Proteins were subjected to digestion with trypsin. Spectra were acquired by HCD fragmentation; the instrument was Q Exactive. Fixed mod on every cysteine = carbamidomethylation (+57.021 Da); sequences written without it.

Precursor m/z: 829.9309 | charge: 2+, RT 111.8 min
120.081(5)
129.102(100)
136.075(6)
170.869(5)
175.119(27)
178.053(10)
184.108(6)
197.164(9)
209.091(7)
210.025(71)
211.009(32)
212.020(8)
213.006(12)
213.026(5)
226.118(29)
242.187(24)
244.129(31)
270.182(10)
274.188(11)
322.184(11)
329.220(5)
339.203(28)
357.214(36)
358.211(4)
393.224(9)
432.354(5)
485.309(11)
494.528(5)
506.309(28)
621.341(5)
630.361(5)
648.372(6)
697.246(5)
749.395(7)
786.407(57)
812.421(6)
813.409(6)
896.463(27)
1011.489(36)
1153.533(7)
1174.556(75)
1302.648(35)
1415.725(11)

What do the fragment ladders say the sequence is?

From precursor m/z 829.9309 and charge 2+, the neutral mass comes to 1657.847 Da.

In the y series, reading runs from the C-terminus and begins at water plus a proton (19.018):
y1 175.119: +156.101 = R
y2 322.184: +147.065 = F
y3 393.224: +71.040 = A
y4 506.309: +113.085 = L/I
y5 621.341: +115.032 = D
y6 749.395: +128.054 = Q
y7 896.463: +147.068 = F
y8 1011.489: +115.026 = D
y9 1174.556: +163.067 = Y
y10 1302.648: +128.092 = K
y11 1415.725: +113.077 = L/I
Delta (MH+ - last y): 243.13 = a gap, perhaps D + K, or R + S

Start at 1.007 (a proton) and follow the b series from the N-terminus:
b2 244.129: +243.122 = a gap, perhaps D + K, or R + S
b3 357.214: +113.085 = L/I
b4 485.309: +128.095 = K
b5 648.372: +163.063 = Y

These steps get as far as (243.122 Da)LKYDFQDLAFR, leaving the gaps open. Any L could be I.

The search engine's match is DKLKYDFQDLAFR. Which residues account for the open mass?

Gap 243.122 -> DK (243.122)
Total: 1657.846 Da calculated, 1657.847 Da from the precursor.

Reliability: near certain
Matched peaks:
y9 1174.556
b3 357.214
y8 1011.489
y10 1302.648
b2 244.129
b2-H2O 226.118
y4 506.309
b3-H2O 339.203
y7 896.463
y1 175.119
KL internal 242.187
y11 1415.725
y2 322.184
b4 485.309
y3 393.224
y6 749.395
b5 648.372
immonium Y 136.075
y5 621.341
immonium F 120.081
b5-H2O 630.361
a3 329.220